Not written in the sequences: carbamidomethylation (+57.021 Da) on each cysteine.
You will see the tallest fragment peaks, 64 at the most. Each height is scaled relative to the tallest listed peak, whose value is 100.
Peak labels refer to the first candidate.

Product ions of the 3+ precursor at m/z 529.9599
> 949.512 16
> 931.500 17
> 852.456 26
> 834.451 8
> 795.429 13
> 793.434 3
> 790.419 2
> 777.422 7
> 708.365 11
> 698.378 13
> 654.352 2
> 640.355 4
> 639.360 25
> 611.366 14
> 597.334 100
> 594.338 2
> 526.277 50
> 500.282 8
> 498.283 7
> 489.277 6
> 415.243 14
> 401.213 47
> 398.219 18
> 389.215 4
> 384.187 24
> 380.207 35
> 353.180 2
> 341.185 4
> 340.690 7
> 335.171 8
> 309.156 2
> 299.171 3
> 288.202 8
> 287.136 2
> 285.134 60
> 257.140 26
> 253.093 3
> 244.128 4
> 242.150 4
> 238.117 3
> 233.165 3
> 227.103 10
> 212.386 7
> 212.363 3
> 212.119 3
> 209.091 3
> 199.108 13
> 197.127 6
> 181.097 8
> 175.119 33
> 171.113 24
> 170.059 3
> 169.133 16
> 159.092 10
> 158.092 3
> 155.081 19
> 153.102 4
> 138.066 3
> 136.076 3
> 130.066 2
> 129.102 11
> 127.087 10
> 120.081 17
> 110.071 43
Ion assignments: y(1) +R (175.119), y(3) +PE (401.213), y(4) +V (500.282), y(5) +P (597.334), y(5)^2+ (299.171), y(6) +T (698.378), y(7) +P (795.429), y(8) +G (852.456), y(9) +P (949.512), b(2) +HF (285.134), b(3) +L (398.219), b(4) +Q (526.277), b(5) +I (639.360), b(7) +PG (793.434), b(11)^2+ (594.338), y(1)-NH3 (158.092), y(2)-NH3 (287.136), y(3)-NH3 (384.187), y(6)-H2O^2+ (340.690), y(6)-NH3^2+ (341.185), y(7)-H2O (777.422), y(7)-H2O^2+ (389.215), y(8)-H2O (834.451), y(9)-H2O (931.500), b(3)-H2O (380.207), a(2) (257.140), a(4) (498.283), a(5) (611.366), int PG-CO (127.087), int PG (155.081), int PV-CO (169.133), int PT-CO (171.113), int PT-H2O (181.097), int PV (197.127), int PT (199.108), int PE-H2O (209.091), int PE (227.103), int LQ (242.150), int PGPT (353.180), imm H (110.071), imm F (120.081)
Likeliest peptide: HFLQIPGPTPVPER
ID confidence: high, 99%
PTMs: none; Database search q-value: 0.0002; Residues the ladder does not order: H1-F2, P12-E13

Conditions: The sample was taken from Hyphomicrobium sp. MC8b. The protein sample was treated with trypsin for digestion. The measurements were made on Q Exactive HF.